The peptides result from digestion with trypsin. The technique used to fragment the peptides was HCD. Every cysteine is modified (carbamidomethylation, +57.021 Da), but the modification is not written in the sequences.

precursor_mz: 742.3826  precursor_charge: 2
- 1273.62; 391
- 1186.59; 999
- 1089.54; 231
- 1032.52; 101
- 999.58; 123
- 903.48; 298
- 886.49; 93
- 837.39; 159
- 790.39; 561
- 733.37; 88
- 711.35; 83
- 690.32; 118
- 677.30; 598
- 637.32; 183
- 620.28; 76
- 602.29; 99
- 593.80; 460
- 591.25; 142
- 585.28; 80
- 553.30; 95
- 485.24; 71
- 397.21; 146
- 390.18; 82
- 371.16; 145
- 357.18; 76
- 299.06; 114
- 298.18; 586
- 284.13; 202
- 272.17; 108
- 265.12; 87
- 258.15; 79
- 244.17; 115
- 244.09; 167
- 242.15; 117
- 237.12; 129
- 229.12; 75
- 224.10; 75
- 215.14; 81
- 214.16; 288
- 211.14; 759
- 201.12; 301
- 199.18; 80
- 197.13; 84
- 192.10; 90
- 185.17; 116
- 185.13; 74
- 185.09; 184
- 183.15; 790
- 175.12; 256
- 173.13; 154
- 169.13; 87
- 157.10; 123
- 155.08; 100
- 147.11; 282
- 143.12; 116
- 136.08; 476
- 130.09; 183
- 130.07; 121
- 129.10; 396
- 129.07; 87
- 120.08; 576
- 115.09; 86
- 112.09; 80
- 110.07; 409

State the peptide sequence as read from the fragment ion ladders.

Since the precursor at m/z 742.3826 has charge 2+, its neutral mass is 1482.751 Da.

y series, reading in from the C-terminus, initial value water plus a proton (19.018):
y1 175.12: +156.10 = R
y2 272.17: +97.05 = P
y? 620.28: +348.11 = an unresolved gap
y? 677.30: +57.02 = G
y? 790.39: +113.09 = L/I
y? 903.48: +113.09 = L/I
y? 1032.52: +129.04 = E
y? 1089.54: +57.02 = G
y? 1186.59: +97.05 = P
y? 1273.62: +87.03 = S
Interval from the last y ion to the full peptide (MH+): 210.14 = tentatively L/I + P, order unknown

b series read N-terminus first; origin at a proton (1.007):
b2 211.14: +210.13 = tentatively L/I + P, order unknown
b3 298.18: +87.04 = S

Putting the steps together: [gap 210.13]SPGELLG[gap 348.11]PR. This is not a full sequence. L stands for leucine or isoleucine, which have the same mass.

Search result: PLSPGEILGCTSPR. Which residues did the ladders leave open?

210.13: PL, 210.137 by calculation
348.11: C(cam)TS, 348.110 by calculation
Whole peptide: calculated 1482.750 Da, measured 1482.751.

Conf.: 99%
Fragment matches: R-NH3 immonium at 112.09, internal PG at 155.08, internal SP-CO at 157.10, internal LS-CO at 173.13, y1 at 175.12, a2 at 183.15, internal SP at 185.09, internal LS at 201.12, b2 at 211.14, y2 at 272.17, internal PGE at 284.13, b3 at 298.18, internal SPGE at 371.16, internal PGEI at 397.21, y11 2+ at 593.80, y5 at 620.28, y12 2+ at 637.32, y6 at 677.30, precursor-H2O 2+ at 733.37, y7 at 790.39, y8 at 903.48, y9 at 1032.52, y10 at 1089.54, y11 at 1186.59, y12 at 1273.62